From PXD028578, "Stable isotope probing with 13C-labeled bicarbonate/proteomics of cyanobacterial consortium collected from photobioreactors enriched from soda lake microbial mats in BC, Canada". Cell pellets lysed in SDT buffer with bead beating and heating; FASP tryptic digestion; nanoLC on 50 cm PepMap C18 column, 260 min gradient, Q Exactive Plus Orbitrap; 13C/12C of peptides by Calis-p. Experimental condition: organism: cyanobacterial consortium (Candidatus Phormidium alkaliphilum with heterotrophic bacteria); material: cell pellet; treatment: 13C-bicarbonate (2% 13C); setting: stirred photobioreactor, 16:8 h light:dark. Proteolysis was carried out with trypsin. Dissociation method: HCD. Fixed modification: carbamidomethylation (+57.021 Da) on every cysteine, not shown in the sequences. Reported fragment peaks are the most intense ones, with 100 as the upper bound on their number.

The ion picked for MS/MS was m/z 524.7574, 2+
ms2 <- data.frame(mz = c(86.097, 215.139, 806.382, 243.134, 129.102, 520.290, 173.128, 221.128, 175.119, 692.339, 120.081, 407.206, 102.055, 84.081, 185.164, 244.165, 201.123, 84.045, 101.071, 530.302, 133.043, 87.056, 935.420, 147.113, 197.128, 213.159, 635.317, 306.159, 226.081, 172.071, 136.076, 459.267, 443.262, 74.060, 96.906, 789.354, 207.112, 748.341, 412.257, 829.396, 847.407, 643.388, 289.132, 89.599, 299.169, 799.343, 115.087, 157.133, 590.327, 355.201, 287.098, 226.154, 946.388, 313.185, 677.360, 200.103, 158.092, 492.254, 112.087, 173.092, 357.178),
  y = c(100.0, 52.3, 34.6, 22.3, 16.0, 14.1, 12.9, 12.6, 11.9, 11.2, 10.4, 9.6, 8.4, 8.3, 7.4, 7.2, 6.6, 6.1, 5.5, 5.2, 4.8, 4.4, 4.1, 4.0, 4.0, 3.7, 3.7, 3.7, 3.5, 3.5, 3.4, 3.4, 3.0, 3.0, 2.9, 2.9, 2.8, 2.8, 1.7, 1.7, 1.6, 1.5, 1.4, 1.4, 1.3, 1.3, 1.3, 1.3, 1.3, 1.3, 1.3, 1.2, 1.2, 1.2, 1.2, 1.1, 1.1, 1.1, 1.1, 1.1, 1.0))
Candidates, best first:
  LENGEISMR, probability 0.99
Modifications: none
Molecular formula: C42H73N13O16S
Theoretical neutral mass: 1047.5019 Da
Intensity explained: 64%
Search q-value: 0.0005
Residues whose order the peaks leave open: E5-S7
Annotation: 84.045 immonium E-H2O, 86.097 immonium L/I, 87.056 immonium N, 102.055 immonium E, 112.087 immonium R-NH3, 158.092 y1-NH3, 172.071 int(NG), 173.128 int(IS-CO), 175.119 y1, 201.123 int(IS), 215.139 a2, 243.134 b2, 289.132 y2-NH3, 306.159 y2, 357.178 b3, 635.317 y5, 692.339 y6, 789.354 y7-NH3, 806.382 y7, 935.420 y8